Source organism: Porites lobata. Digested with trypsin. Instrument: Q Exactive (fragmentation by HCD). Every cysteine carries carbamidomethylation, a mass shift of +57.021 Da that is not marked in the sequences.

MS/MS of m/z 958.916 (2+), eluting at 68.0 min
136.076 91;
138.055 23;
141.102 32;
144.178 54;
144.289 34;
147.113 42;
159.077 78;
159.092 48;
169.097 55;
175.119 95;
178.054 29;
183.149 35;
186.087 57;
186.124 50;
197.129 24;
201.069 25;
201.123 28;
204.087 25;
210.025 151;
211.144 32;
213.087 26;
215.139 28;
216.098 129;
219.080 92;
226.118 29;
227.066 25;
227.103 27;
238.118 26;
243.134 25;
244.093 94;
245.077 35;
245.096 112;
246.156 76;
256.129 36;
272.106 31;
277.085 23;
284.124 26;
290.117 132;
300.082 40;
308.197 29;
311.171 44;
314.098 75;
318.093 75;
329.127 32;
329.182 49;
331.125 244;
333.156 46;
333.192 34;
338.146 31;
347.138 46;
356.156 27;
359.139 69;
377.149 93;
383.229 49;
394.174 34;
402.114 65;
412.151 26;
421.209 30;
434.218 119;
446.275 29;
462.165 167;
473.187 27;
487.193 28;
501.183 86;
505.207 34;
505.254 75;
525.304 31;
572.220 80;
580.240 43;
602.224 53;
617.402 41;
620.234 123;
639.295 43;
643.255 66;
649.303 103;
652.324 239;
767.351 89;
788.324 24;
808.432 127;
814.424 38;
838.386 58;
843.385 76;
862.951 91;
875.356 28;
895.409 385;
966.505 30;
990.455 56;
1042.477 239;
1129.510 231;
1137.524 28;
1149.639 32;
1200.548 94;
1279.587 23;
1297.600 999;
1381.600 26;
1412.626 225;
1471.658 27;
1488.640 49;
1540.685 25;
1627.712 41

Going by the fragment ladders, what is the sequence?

The neutral mass calculated from the precursor m/z 958.916 and charge 2+ is 1915.817 Da.

We read the y series from the C-terminus, starting from water plus a proton (19.018):
y1 175.119: +156.101 = R
y2 246.156: +71.037 = A
y4 434.218: +188.062 = a gap, perhaps G + M, or S + T
y5 505.254: +71.036 = A
y6 652.324: +147.070 = F
y7 767.351: +115.027 = D
y8 838.386: +71.035 = A
y9 895.409: +57.023 = G
y10 1042.477: +147.068 = F
y11 1129.510: +87.033 = S
y12 1200.548: +71.038 = A
y13 1297.600: +97.052 = P
y14 1412.626: +115.026 = D
y15 1540.685: +128.059 = Q
y16 1627.712: +87.027 = S
Gap between the last y ion and the whole peptide (MH+): 289.11 = an unassigned stretch

b ladder as read from the N-terminus, with a proton (1.007) as the base:
b2 159.077: +158.070 = a gap, perhaps A + S, or G + T
b3 290.117: +131.040 = M
b4 377.149: +87.032 = S
b5 505.207: +128.058 = Q
b6 620.234: +115.027 = D
b8 788.324: +168.090 = a gap, perhaps A + P
b9 875.356: +87.032 = S

So far the sequence reads <158.070>MSQDPASFGADFA<188.062>AR, with masses in place of the unread parts.

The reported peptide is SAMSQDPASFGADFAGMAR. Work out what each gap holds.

- SA: calculated 158.069, observed 158.070
- GM: calculated 188.062, observed 188.062
Its calculated mass is 1915.819 Da, and the precursor gives 1915.817.

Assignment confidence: almost certain, 99%
Ion assignments:
mz,ion
175.119,y1
246.156,y2
434.218,y4
505.254,y5
652.324,y6
767.351,y7
838.386,y8
895.409,y9
1042.477,y10
1129.510,y11
1200.548,y12
1297.600,y13
649.303,y13++
1412.626,y14
1540.685,y15
1627.712,y16
159.077,b2
290.117,b3
377.149,b4
505.207,b5
620.234,b6
788.324,b8
875.356,b9
1279.587,y13-H2O
272.106,b3-H2O
359.139,b4-H2O
487.193,b5-H2O
602.224,b6-H2O
141.102,int PA-CO
169.097,int PA
201.069,int MS-H2O
213.087,int DP
216.098,int SQ
219.080,int MS
238.118,int PAS-H2O
244.093,int QD
256.129,int PAS
284.124,int DPA
329.127,int MSQ-H2O
331.125,int SQD
347.138,int MSQ
462.165,int MSQD